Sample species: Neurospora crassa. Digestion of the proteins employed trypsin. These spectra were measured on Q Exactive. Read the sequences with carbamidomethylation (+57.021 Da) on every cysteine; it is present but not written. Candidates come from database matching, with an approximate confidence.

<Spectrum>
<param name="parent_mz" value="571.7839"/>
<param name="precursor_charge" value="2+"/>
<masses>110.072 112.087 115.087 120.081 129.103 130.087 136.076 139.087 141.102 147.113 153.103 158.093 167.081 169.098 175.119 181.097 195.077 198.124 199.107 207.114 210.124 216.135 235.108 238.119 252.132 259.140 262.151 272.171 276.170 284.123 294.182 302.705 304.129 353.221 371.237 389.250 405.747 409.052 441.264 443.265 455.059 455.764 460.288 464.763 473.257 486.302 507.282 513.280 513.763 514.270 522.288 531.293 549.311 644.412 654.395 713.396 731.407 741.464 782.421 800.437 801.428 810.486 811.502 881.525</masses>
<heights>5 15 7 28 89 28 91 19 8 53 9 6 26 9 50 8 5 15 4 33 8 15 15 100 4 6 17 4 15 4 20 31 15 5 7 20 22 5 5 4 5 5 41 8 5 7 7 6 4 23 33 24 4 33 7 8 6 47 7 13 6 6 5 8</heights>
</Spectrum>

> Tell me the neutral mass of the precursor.
M = (m/z − 1.00728) × 2 = 1141.553 Da.

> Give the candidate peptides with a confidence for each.
YAS[+79.9663]PALALTR
ID confidence: confident
Not ruled out: none in contention

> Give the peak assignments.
[(112.087, "immonium R-NH3"), (136.076, "immonium Y"), (158.093, "y1-NH3"), (175.119, "y1"), (207.114, "a2"), (235.108, "b2"), (259.140, "y2-NH3"), (276.170, "y2"), (304.129, "b3-H3PO4"), (353.221, "internal-PALA"), (371.237, "y7 2+"), (389.250, "y3"), (405.747, "y8-H3PO4 2+"), (441.264, "y9-H3PO4 2+"), (443.265, "y4-NH3"), (460.288, "y4"), (644.412, "y6"), (741.464, "y7"), (810.486, "y8-H3PO4"), (881.525, "y9-H3PO4")]

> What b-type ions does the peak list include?
b2.

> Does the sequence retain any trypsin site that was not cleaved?
No site was missed.

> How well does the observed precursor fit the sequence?
The calculated value is m/z 571.7839, and the resulting error is 0.0 ppm.

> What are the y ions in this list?
y1, y2, y3, y4, y6 and y7.